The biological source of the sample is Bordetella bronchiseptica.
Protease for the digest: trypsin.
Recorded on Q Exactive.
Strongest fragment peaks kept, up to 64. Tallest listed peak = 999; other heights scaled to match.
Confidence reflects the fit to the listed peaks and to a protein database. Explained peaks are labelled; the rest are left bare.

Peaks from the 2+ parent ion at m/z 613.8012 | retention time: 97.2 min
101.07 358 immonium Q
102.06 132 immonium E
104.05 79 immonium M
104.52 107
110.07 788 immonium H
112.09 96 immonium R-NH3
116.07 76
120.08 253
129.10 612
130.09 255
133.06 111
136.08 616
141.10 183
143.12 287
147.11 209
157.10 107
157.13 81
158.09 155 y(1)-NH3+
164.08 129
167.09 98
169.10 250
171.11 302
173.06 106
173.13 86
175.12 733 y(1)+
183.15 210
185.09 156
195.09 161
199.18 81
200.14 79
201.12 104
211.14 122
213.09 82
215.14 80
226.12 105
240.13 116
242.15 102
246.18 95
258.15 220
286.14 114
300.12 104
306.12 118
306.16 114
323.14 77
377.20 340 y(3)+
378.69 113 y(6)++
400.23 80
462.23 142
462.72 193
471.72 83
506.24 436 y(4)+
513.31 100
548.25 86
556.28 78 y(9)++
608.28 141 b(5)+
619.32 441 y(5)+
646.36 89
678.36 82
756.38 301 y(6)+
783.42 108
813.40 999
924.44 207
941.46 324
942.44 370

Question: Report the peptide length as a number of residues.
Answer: The peptide is 10 residues long.

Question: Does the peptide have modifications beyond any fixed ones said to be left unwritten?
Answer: None.

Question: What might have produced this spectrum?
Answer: DQVQHLEMAR, confident

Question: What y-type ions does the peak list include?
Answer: y1, y3, y4, y5, y6 and y9.